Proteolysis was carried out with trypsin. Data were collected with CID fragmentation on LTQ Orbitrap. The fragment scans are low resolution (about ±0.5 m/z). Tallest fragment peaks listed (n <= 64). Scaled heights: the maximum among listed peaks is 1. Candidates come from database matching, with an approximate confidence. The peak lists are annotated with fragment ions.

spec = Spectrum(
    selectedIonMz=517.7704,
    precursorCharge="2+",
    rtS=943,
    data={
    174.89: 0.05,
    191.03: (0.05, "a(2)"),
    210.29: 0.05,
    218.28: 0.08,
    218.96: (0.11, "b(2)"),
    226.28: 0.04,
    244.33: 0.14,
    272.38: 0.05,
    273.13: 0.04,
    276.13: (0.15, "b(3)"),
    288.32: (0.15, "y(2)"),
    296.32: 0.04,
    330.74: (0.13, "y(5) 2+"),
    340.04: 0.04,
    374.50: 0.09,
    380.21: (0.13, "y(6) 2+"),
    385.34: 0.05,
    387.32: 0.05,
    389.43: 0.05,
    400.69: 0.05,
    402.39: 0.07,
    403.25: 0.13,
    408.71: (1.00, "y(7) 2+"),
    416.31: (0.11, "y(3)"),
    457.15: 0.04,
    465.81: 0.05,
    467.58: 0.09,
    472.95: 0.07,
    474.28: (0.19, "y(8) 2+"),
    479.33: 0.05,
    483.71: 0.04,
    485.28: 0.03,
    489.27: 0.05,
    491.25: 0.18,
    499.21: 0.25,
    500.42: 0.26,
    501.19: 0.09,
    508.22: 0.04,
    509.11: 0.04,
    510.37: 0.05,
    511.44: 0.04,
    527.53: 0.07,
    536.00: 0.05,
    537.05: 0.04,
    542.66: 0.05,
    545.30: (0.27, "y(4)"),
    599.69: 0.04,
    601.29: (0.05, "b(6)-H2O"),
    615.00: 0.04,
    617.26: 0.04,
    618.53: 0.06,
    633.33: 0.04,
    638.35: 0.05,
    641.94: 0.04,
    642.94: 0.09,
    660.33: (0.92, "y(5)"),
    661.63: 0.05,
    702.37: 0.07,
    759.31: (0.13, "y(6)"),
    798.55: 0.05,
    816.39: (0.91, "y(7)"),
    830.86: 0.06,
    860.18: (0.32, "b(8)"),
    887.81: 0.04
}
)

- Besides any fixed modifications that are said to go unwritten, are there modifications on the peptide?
  No modification to report.

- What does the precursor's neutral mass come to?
  (m/z − 1.00728) × 2 = 1033.526 Da.

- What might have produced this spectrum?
  SMGVDEKLR
Reliability: confident

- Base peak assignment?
  The m/z 408.71 peak is y(7) 2+, meaning the last 7 residues (GVDEKLR), charge 2+.

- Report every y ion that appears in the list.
  y2, y3, y4, y5, y6, y7 and y8.